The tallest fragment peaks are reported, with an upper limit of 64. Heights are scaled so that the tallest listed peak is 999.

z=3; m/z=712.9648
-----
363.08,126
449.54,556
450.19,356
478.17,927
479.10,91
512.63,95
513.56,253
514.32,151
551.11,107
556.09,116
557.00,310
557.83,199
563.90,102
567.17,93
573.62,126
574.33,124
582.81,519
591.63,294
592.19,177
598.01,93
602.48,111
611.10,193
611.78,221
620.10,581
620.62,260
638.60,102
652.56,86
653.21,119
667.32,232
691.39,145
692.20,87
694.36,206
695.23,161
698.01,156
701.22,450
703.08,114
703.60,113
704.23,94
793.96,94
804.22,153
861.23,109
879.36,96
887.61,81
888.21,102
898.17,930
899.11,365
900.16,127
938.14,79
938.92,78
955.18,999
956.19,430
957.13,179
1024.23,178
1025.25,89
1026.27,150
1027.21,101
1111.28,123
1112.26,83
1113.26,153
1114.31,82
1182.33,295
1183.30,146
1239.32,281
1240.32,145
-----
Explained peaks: 363.08 is y3; 551.11 is y5; 698.01 is y6; 898.17 is y8; 449.54 is y8(2+); 955.18 is y9; 478.17 is y9(2+); 1026.27 is y10; 513.56 is y10(2+); 1113.26 is y11; 557.00 is y11(2+); 638.60 is y12(2+); 667.32 is y13(2+); 804.22 is b7; 861.23 is b8; 1024.23 is b9; 512.63 is b9(2+); 1111.28 is b10; 556.09 is b10(2+); 1182.33 is b11; 591.63 is b11(2+); 1239.32 is b12; 620.10 is b12(2+); 793.96 is b15(2+); 888.21 is b17(2+); 582.81 is b11-H2O(2+); 611.10 is b12-H2O(2+); 899.11 is y8 13C; 956.19 is y9 13C; 1025.25 is b9 13C; 1027.21 is y10 13C; 1112.26 is b10 13C; 1114.31 is y11 13C; 1183.30 is b11 13C; 1240.32 is b12 13C
Proposed peptide: KEDSCQLGYSAGPCM[Oxidation]GMTSR [moderate]; KEDSCQLGYSAGPCMGM[Oxidation]TSR [very low]
Localization is not certain.
Source protein: Protein AMBP (AMBP, P02760)

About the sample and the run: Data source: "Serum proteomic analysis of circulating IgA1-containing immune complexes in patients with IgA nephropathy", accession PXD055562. Species of origin: Homo sapiens. For digestion, trypsin was used. Analysis was carried out on LTQ Orbitrap Velos. MS2 resolution: low (0.5 m/z tolerance).